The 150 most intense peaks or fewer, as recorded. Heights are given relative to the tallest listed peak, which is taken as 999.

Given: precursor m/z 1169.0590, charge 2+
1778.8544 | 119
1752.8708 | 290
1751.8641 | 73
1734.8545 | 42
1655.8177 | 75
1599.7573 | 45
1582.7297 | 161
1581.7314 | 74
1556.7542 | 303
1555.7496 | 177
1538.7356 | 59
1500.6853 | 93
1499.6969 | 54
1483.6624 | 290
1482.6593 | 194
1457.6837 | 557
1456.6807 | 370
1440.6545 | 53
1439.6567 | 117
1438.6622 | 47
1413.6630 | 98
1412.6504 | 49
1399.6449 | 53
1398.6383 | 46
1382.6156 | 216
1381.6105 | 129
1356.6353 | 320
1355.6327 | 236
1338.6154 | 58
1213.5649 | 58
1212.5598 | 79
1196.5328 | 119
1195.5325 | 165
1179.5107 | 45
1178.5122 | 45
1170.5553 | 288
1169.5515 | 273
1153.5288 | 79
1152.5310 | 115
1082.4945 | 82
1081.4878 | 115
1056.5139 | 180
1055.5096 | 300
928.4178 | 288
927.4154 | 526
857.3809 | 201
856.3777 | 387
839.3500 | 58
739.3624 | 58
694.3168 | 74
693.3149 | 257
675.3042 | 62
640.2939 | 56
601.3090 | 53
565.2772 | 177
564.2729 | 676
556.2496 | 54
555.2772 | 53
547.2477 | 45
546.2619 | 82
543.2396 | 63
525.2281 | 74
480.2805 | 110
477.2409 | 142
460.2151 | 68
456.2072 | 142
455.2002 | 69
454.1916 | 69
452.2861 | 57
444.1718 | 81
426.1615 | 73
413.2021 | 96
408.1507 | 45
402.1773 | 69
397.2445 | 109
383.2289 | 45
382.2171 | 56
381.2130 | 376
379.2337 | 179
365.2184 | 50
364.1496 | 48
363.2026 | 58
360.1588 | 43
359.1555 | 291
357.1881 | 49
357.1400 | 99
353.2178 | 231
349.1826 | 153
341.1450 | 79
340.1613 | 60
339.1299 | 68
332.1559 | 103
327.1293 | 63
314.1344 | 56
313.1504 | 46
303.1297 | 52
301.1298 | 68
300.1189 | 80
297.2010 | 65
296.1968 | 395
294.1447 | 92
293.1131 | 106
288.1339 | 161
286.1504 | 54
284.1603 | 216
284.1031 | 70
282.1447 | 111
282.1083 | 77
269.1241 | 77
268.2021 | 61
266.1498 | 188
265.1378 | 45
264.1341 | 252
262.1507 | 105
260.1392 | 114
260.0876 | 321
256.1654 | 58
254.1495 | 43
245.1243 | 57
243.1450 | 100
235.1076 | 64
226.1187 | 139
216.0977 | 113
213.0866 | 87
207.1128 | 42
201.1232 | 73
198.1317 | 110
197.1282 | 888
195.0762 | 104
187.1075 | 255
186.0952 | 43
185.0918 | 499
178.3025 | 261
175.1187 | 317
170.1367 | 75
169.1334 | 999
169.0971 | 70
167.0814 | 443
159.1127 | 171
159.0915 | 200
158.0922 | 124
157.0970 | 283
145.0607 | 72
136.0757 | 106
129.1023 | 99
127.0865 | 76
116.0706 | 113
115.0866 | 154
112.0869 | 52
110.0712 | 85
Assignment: unassigned

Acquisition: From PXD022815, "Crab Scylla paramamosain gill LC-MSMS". Derived from Scylla paramamosain. Digestion protease: trypsin. These are HCD spectra acquired on Orbitrap Fusion Lumos.